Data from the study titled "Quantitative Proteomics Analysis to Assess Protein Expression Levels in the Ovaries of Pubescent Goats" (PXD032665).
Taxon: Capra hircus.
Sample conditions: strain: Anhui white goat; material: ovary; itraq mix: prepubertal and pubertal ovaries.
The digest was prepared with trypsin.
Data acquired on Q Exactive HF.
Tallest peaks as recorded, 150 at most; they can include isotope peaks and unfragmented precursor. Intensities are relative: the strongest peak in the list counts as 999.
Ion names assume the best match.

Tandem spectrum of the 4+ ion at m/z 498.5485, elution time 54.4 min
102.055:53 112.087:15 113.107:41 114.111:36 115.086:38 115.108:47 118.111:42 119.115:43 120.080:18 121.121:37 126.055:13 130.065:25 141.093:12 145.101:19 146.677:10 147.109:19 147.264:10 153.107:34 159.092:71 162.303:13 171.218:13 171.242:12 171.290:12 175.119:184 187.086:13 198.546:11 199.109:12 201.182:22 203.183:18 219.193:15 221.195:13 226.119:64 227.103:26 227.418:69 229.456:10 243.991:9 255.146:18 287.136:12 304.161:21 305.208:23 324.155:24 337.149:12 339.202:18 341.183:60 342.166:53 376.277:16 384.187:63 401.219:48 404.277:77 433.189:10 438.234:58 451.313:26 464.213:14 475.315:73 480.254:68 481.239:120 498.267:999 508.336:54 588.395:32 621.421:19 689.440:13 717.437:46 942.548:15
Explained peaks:
m/z 451.31: y1 +K(itraq8)
m/z 508.34: y2 +G
m/z 621.42: y3 +L
m/z 404.28: b1 +(itraq8)-V
m/z 475.32: b2 +A
m/z 588.40: b3 +L
m/z 717.44: b4 +E
m/z 942.55: b6 +PQ
m/z 376.28: a1
m/z 689.44: a4
m/z 339.20: internal PQL
m/z 102.06: immonium E
m/z 159.09: immonium W
m/z 305.21: intact tag
m/z 113.11: reporter
m/z 114.11: reporter
m/z 115.11: reporter
m/z 118.11: reporter
m/z 119.12: reporter
m/z 121.12: reporter
Candidate sequences:
* (itraq8)-VALEPQLWELGK(itraq8) | 99%
PTMs: an iTRAQ 8-plex tag on the N-terminus and an iTRAQ 8-plex tag on K12 | Monoisotopic mass: 1990.1713 Da | Matched intensity: 25% | Bond coverage: 8 of 11 | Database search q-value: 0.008 | Protein: Lysophosphatidylcholine acyltransferase 4 (LPCAT4, A0A8C2NYC6) | Organism: Capra hircus | Measured neutral mass: 1990.165 Da